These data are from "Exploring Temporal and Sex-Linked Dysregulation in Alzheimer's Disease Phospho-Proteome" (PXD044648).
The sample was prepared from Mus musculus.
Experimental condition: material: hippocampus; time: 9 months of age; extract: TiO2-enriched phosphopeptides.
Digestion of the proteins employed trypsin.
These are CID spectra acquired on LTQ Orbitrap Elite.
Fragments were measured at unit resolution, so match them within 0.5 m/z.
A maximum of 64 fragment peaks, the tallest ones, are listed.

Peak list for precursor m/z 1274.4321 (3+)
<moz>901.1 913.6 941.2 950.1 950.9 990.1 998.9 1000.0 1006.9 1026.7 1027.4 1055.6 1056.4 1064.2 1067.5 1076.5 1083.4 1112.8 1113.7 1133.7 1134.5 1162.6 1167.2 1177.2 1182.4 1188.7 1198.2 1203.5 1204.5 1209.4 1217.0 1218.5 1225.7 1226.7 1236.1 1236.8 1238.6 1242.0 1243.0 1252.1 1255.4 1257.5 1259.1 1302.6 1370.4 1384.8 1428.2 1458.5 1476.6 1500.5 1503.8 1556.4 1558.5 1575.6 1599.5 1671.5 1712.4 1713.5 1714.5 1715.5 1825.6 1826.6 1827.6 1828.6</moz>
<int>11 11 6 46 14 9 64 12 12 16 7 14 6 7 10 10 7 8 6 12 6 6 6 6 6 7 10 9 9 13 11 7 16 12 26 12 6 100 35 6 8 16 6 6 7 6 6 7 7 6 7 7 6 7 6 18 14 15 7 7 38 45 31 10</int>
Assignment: FSEM[Oxidation]MDHMGGDEDVDLPEVDGADDDS[Phospho]QDS[Phospho]DDEK [0.30]; alternatively FSEMM[Oxidation]DHMGGDEDVDLPEVDGADDDS[Phospho]QDS[Phospho]DDEK [0.30]; alternatively FSEMMDHM[Oxidation]GGDEDVDLPEVDGADDDS[Phospho]QDS[Phospho]DDEK [0.25]
Taxon: Mus musculus
Identified fragments (best match): b16²⁺ 913.6; y16²⁺ 950.1; y17²⁺ 998.9; b18²⁺ 1026.7; y18²⁺ 1055.6; y19²⁺ 1112.8; b20²⁺ 1133.7; y9 1198.2; y32³⁺ 1225.7; precursor-H3PO4³⁺ 1242.0; y11 1428.2; y13-H3PO4 1458.5; y13 1556.4; y14 1671.5; b15 1712.4; b15 M+1 1713.5; b16 1825.6; b16 M+1 1826.6